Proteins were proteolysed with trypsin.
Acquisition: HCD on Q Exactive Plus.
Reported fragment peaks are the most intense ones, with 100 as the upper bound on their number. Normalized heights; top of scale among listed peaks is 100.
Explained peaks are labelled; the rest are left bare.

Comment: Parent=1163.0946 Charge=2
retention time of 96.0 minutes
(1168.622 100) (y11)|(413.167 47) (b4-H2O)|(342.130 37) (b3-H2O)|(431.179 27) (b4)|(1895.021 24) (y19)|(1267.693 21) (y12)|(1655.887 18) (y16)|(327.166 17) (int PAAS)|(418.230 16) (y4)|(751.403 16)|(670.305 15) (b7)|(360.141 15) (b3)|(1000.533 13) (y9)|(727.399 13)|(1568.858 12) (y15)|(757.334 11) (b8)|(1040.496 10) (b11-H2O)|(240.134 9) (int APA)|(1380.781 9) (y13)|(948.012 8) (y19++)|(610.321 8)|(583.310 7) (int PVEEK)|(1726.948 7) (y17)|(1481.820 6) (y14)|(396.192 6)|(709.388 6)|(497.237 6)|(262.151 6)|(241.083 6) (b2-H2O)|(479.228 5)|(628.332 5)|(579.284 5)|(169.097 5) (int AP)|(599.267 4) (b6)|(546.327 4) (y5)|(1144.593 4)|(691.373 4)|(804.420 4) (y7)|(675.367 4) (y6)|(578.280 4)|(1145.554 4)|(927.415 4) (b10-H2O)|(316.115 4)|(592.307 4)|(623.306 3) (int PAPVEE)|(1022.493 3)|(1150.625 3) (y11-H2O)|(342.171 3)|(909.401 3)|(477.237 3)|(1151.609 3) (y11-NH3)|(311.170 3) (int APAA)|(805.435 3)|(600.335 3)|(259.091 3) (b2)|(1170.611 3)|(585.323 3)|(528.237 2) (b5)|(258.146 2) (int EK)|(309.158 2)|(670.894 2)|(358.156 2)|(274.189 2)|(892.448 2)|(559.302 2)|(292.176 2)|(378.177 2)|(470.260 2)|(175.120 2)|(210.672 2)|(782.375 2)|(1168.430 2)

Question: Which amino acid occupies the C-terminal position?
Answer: The residue is lysine (K).

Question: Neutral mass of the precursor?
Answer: In daltons, 2324.175, from (m/z − 1.00728) × 2.

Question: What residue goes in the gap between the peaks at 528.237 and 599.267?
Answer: Gap 71.030: alanine (A), residue mass 71.037.

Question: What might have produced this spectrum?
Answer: [Acetyl]-SETAPAASSTLVPAPVEEKPSSK
Estimated confidence: high, 99%
Other candidates: nothing close

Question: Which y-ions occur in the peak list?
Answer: y4, y5, y6, y7, y9, y11, y12, y13, y14, y15, y16, y17 and y19.